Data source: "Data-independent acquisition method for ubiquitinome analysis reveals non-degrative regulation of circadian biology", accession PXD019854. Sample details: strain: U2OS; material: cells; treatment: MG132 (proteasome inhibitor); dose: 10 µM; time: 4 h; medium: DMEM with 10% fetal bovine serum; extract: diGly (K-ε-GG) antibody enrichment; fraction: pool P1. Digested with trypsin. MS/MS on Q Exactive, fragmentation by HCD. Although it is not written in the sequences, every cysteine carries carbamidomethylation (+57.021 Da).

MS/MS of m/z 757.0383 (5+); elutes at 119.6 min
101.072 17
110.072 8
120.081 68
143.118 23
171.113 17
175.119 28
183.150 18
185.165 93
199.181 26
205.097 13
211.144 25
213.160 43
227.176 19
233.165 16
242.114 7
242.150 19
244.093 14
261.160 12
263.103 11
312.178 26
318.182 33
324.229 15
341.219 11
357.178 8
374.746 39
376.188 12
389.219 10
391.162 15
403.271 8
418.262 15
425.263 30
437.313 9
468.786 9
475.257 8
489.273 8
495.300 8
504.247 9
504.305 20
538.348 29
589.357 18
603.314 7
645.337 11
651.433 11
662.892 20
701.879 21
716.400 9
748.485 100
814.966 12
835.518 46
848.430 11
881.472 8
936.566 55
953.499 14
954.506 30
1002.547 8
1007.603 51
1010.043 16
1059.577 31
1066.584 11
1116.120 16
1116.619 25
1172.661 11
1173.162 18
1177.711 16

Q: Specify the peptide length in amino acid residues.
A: 33 amino acid residues.

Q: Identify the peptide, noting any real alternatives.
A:
- VLQDFIIISSQHLHEFPLILIFGIATSPIIIHR, 0.99

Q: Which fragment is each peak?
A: [(175.119, "y1"), (312.178, "y2"), (425.263, "y3"), (538.348, "y4"), (651.433, "y5"), (748.485, "y6"), (374.746, "y6²⁺"), (835.518, "y7"), (418.262, "y7²⁺"), (936.566, "y8"), (468.786, "y8²⁺"), (1007.603, "y9"), (504.305, "y9²⁺"), (1177.711, "y11"), (589.357, "y11²⁺"), (662.892, "y12²⁺"), (213.160, "b2"), (341.219, "b3"), (603.314, "b5"), (716.400, "b6"), (954.506, "b16²⁺"), (1059.577, "b18²⁺"), (1116.120, "b19²⁺"), (1172.661, "b20²⁺"), (495.300, "y9-H2O²⁺"), (185.165, "a2"), (143.118, "internal GI-CO"), (171.113, "internal GI"), (183.150, "internal PL-CO"), (199.181, "internal II-CO"), (205.097, "internal FG"), (211.144, "internal PL"), (227.176, "internal II"), (233.165, "internal FI-CO"), (242.150, "internal LQ"), (244.093, "internal QD"), (261.160, "internal FI"), (263.103, "internal DF"), (318.182, "internal IFG"), (324.229, "internal PLI"), (357.178, "internal LQD"), (376.188, "internal DFI"), (389.219, "internal FGIA"), (391.162, "internal QDF"), (437.313, "internal PLIL"), (489.273, "internal DFII"), (504.247, "internal LQDF"), (101.072, "imm. Q"), (110.072, "imm. H"), (120.081, "imm. F"), (1116.619, "b19²⁺+i"), (1173.162, "b20²⁺+i")]

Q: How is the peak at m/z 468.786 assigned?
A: Ion y8²⁺ is the peak at m/z 468.786: the last 8 residues (TSPIIIHR), charge 2+.

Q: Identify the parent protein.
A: Origin recognition complex subunit 3 (ORC3, Q9UBD5), residues 229 to 261.

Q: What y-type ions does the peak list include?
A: y1, y2, y3, y4, y5, y6, y7, y8, y9, y11 and y12.

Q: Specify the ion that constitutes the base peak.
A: The peak at m/z 748.485 belongs to y6, i.e. the last 6 residues (PIIIHR), charge 1+.